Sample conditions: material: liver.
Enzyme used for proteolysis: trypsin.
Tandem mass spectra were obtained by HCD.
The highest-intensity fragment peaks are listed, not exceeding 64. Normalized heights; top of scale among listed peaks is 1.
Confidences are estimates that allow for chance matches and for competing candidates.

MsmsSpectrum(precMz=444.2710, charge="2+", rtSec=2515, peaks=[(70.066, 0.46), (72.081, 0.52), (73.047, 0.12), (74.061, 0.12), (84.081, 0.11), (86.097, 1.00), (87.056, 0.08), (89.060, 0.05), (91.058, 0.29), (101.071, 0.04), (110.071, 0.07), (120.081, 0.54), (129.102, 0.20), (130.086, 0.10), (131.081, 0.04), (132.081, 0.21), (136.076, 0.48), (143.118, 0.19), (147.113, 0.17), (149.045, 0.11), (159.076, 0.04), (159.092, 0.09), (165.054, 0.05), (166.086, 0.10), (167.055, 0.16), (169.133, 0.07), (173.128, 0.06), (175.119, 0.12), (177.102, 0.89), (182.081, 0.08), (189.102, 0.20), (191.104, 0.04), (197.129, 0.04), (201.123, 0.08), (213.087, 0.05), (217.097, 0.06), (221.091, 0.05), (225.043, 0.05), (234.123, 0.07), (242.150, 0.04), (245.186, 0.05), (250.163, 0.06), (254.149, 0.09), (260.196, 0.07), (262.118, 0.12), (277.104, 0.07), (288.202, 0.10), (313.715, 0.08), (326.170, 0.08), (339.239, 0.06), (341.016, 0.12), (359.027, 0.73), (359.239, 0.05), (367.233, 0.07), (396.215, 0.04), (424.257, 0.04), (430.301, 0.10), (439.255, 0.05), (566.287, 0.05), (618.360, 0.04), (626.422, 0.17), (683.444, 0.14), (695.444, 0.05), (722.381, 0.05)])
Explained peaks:
* 147.113 = y1 +K
* 260.196 = y2 +L
* 430.301 = y4 +GI
* 626.422 = y6 +PV
* 313.715 = y6++
* 683.444 = y7 +G
* 262.118 = b2 +[+57.0215]-FG
* 129.102 = y1-H2O
* 130.086 = y1-NH3
* 177.102 = a1
* 234.123 = a2
* 169.133 = int(PV-CO)
* 197.129 = int(PV)
* 254.149 = int(GPV)
* 367.233 = int(PVGI)
* 70.066 = P immonium
* 72.081 = V immonium
* 84.081 = K-NH3 immonium
* 86.097 = L/I immonium
* 120.081 = F immonium
Call: [+57.0215]-FGPVGILK - moderate
Measured neutral mass: 886.527 Da